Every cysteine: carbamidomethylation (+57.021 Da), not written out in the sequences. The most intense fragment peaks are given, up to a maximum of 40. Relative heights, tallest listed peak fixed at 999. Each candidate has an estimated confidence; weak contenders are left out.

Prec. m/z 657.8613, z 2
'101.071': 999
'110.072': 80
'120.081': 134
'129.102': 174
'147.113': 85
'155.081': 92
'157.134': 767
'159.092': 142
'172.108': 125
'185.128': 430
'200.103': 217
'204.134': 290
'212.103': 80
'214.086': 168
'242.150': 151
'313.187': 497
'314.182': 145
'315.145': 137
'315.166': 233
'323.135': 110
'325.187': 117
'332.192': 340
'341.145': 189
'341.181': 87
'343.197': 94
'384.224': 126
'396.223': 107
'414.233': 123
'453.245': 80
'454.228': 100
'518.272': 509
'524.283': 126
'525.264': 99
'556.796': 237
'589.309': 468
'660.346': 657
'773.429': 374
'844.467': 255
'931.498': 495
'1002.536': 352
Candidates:
#1 ALQASALAAWQGK: 90%
Chemical formula: C59H95N17O17
Precursor error: -0.9 ppm
Bond coverage: 11 of 12
Measured neutral mass: 1313.708 Da
Ion assignments: 101.071 (imm Q), 129.102 (y(1)-H2O), 147.113 (y(1)), 157.134 (a(2)), 159.092 (imm W), 172.108 (int(QA-CO)), 185.128 (b(2)), 200.103 (int(QA)), 204.134 (y(2)), 242.150 (int(LQ)), 313.187 (b(3)), 314.182 (y(3)-H2O), 315.145 (int(WQ)), 315.166 (y(3)-NH3), 332.192 (y(3)), 343.197 (int(ASAL)), 384.224 (b(4)), 453.245 (b(5)-H2O), 454.228 (b(5)-NH3), 518.272 (y(4)), 524.283 (b(6)-H2O), 525.264 (b(6)-NH3), 556.796 (y(11)-H2O²⁺), 589.309 (y(5)), 660.346 (y(6)), 773.429 (y(7)), 844.467 (y(8)), 931.498 (y(9)), 1002.536 (y(10))

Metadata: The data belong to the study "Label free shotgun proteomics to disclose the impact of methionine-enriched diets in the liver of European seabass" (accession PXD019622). The biological material was derived from Dicentrarchus labrax. Sample conditions: material: liver; time: 85 days of feeding. Proteins were digested with trypsin. Source instrument: Q Exactive.